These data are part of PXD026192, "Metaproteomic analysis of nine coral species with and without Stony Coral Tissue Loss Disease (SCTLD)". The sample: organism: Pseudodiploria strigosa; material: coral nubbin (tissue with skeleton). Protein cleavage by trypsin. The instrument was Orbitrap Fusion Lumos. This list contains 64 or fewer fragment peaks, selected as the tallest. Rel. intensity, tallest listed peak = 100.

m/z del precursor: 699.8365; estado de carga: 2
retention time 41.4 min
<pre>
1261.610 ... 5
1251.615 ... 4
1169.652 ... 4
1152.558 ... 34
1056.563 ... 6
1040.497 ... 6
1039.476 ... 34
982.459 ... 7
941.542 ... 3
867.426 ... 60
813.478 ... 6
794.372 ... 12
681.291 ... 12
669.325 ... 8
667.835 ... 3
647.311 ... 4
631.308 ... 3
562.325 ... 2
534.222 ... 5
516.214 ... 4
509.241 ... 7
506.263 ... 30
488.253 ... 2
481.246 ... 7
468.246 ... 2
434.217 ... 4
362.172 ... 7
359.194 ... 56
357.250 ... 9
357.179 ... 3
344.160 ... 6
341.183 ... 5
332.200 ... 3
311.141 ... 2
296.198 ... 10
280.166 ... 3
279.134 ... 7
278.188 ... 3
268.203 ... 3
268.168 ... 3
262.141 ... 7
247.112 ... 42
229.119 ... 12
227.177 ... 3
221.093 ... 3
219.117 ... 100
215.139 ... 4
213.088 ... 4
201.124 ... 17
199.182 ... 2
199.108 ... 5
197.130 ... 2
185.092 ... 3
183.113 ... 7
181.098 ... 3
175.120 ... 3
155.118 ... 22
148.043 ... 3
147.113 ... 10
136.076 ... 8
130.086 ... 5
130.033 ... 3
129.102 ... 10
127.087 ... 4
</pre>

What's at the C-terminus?
K (lysine).

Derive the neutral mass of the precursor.
1397.658 Da, which is the difference m/z − 1.00728 multiplied by 2.

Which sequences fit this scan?
M[Oxidation]VIADPSYFPDK
Assignment confidence: 0.99

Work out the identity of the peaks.
- 219.117: a2+
- 359.194: y3+
- 247.112: b2+
- 1039.476: y9+
- 1152.558: y10+
- 506.263: y4+
- 296.198: b3-CH4SO+
- 129.102: y1-H2O+
- 147.113: y1+
- 669.325: y5+
- 136.076: Y immonium
- 262.141: y2+
- 183.113: b2-CH4SO+
- 341.183: y3-H2O+
- 130.086: y1-NH3+
- 213.088: internal DP
- 667.835: precursor-CH4SO++
- 332.200: a3+
- 185.092: internal PS
- 311.141: internal YF
- 488.253: y4-H2O+

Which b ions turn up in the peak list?
b2.